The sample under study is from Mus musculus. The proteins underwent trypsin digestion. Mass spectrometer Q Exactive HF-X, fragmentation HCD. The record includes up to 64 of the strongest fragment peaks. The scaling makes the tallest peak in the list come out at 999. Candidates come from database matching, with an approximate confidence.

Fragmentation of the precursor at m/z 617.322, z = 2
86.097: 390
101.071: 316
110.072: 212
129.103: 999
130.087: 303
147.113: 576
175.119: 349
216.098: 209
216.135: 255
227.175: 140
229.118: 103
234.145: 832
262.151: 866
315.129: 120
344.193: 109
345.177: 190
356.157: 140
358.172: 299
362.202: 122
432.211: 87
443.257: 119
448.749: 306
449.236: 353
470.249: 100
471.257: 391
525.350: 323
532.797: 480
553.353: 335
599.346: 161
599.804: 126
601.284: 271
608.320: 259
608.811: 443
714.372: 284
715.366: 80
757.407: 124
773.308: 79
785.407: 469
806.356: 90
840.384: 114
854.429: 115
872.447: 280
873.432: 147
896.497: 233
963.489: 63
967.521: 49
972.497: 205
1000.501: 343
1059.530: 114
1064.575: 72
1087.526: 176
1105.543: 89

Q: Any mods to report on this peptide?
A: No.

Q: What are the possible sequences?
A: NRAQMLASQSK
Assignment confidence: very high

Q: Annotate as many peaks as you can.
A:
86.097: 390 imm(L/I)
101.071: 316 imm(Q)
110.072: 212 unassigned
129.103: 999 y1-H2O
130.087: 303 y1-NH3
147.113: 576 y1
175.119: 349 unassigned
216.098: 209 int. SQ
216.135: 255 y2-H2O
227.175: 140 unassigned
229.118: 103 unassigned
234.145: 832 y2
262.151: 866 unassigned
315.129: 120 unassigned
344.193: 109 y3-H2O
345.177: 190 y3-NH3
356.157: 140 unassigned
358.172: 299 unassigned
362.202: 122 y3
432.211: 87 y4-NH3
443.257: 119 unassigned
448.749: 306 unassigned
449.236: 353 y4
470.249: 100 b4
471.257: 391 unassigned
525.350: 323 unassigned
532.797: 480 unassigned
553.353: 335 unassigned
599.346: 161 unassigned
599.804: 126 unassigned
601.284: 271 b5
608.320: 259 p-H2O++
608.811: 443 p-NH3++
714.372: 284 b6
715.366: 80 unassigned
757.407: 124 unassigned
773.308: 79 unassigned
785.407: 469 b7
806.356: 90 unassigned
840.384: 114 unassigned
854.429: 115 b8-H2O
872.447: 280 b8
873.432: 147 unassigned
896.497: 233 unassigned
963.489: 63 y9
967.521: 49 unassigned
972.497: 205 unassigned
1000.501: 343 b9
1059.530: 114 unassigned
1064.575: 72 unassigned
1087.526: 176 b10
1105.543: 89 unassigned

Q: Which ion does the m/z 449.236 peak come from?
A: Assignment for m/z 449.236: y4, i.e. the last 4 residues (SQSK), charge 1+.

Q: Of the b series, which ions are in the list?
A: b4, b5, b6, b7, b8, b9 and b10.

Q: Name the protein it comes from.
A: Ankyrin repeat domain-containing protein 11 (Ankrd11, E9Q4F7), residues 2321 to 2331.